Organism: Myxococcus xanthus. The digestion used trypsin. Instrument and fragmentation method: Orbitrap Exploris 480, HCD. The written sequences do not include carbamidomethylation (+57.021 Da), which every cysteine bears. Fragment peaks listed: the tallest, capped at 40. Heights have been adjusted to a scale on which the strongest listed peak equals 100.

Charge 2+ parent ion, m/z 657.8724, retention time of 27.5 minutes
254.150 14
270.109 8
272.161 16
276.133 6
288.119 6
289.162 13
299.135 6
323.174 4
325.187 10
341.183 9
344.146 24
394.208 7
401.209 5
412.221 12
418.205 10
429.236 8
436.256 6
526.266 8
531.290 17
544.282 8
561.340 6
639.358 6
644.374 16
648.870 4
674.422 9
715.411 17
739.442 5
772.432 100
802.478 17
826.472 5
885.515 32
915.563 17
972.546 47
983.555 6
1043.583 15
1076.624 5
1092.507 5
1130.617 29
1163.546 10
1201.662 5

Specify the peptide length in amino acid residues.
13 residues.

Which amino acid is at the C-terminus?
Arginine, i.e. R.

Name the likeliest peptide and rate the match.
LASASIGALLENR
Estimated probability: 99%

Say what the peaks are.
289.162 [y2 +NR] | 418.205 [y3 +E] | 531.290 [y4 +L] | 644.374 [y5 +L] | 715.411 [y6 +A] | 772.432 [y7 +G] | 885.515 [y8 +I] | 972.546 [y9 +S] | 1043.583 [y10 +A] | 1130.617 [y11 +S] | 1201.662 [y12 +A] | 272.161 [b3 +LAS] | 254.150 [b3-H2O] | 325.187 [b4-H2O] | 412.221 [b5-H2O] | 648.870 [precursor-H2O^2+]